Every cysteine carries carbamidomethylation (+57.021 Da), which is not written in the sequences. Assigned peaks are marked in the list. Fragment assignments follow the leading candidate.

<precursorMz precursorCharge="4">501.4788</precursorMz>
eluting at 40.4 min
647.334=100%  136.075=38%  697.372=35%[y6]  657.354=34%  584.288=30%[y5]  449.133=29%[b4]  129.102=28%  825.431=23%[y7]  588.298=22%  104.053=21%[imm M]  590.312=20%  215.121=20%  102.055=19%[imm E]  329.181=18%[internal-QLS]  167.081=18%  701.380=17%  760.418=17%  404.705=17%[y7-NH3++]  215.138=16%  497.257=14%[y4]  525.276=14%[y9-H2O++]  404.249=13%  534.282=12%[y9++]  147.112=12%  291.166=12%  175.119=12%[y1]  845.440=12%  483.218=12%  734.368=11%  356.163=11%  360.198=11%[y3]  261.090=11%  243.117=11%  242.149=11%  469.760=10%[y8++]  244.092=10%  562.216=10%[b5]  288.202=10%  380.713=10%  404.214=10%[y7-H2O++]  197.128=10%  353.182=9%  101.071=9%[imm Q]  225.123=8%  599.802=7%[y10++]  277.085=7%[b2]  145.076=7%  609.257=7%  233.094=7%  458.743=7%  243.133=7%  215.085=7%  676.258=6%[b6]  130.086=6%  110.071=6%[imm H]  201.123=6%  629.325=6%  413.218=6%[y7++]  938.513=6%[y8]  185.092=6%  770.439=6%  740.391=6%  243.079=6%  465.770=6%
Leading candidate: M(ox)EGDLNEMEIQLSHANR - very high
Formula: C80H131N25O31S2; Mass error: -1.2 ppm; Explained intensity: 36%; Bonds covered: 13 of 16; Measured neutral mass: 2001.886 Da

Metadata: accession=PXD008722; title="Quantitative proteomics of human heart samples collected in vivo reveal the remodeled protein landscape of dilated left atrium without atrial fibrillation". In terms of species, the sample is from Homo sapiens. The sample: material: right atrium biopsy; clinical group: mitral valve regurgitation; fraction: 12. The digest was prepared with trypsin. Data were collected with HCD fragmentation on Q Exactive.